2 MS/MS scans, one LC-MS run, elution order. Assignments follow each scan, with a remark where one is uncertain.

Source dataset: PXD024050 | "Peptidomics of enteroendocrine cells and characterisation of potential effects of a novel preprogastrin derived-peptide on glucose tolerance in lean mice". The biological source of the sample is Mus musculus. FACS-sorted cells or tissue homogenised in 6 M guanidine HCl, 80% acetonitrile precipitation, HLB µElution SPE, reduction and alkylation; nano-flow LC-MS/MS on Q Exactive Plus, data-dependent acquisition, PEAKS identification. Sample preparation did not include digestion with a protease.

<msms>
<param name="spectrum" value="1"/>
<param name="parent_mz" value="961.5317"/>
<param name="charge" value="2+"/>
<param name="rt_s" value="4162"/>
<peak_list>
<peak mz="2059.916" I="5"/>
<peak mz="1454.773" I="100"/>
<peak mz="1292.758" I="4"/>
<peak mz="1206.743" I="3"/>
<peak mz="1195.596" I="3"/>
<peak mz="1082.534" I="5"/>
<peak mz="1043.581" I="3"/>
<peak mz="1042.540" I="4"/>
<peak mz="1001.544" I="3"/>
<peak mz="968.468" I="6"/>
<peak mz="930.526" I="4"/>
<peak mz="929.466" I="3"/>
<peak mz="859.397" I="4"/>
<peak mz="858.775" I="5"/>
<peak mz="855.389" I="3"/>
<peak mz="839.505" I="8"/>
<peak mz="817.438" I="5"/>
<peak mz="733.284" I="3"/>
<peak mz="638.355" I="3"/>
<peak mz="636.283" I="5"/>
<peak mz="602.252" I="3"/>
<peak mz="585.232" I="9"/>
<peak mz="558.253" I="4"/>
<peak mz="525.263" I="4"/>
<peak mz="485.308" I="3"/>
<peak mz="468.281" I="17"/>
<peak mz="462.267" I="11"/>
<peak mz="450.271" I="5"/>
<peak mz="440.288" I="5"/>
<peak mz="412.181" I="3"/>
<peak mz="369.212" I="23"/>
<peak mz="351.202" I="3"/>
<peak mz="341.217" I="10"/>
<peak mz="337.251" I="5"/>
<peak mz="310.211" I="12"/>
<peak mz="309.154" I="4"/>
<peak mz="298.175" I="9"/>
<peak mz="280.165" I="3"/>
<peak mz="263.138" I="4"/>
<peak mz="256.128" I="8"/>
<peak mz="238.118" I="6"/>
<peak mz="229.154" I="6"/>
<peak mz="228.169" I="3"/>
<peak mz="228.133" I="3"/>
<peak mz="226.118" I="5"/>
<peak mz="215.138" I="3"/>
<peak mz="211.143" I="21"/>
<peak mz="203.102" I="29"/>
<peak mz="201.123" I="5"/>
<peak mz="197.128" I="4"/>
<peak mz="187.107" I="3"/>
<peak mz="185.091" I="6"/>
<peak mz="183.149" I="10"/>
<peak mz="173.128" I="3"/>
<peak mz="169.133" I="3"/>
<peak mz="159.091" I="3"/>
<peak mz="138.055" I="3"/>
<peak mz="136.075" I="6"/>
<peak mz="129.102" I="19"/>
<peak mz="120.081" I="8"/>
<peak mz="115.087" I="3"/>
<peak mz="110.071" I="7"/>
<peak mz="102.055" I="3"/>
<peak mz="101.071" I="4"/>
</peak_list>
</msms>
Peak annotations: 102.055 [imm(E)] | 129.102 [y1-H2O] | 226.118 [int. PGA] | 228.133 [a3] | 238.118 [b3-H2O] | 256.128 [b3] | 280.165 [int. SPL-H2O] | 298.175 [int. SPL] | 310.211 [int. PLV] | 341.217 [a4] | 351.202 [b4-H2O] | 369.212 [b4] | 412.181 [int. PGAGE] | 440.288 [a5] | 450.271 [b5-H2O] | 468.281 [b5] | 525.263 [int. PGAGEI] | 817.438 [y7] | 930.526 [y8] | 1454.773 [y14]
First choice: ASPLVPGAGEIINTDNIIK (90%)
Error: -1.7 ppm | Source protein: ATP-binding cassette sub-family D member 3 (Abcd3, P55096) | Taxon: Mus musculus

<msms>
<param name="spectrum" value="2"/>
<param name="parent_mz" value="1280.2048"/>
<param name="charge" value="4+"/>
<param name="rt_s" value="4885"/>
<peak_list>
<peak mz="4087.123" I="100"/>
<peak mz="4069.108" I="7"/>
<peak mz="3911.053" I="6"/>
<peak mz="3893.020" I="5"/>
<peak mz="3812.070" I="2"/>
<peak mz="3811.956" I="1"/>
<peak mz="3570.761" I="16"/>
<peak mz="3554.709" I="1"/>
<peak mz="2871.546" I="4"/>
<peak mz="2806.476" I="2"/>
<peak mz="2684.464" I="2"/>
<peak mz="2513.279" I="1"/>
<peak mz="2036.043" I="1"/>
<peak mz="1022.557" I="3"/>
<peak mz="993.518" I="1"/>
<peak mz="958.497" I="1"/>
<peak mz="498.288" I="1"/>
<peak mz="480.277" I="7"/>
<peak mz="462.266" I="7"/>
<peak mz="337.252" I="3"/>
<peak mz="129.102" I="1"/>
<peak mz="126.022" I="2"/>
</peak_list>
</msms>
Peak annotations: -
First choice: no reliable match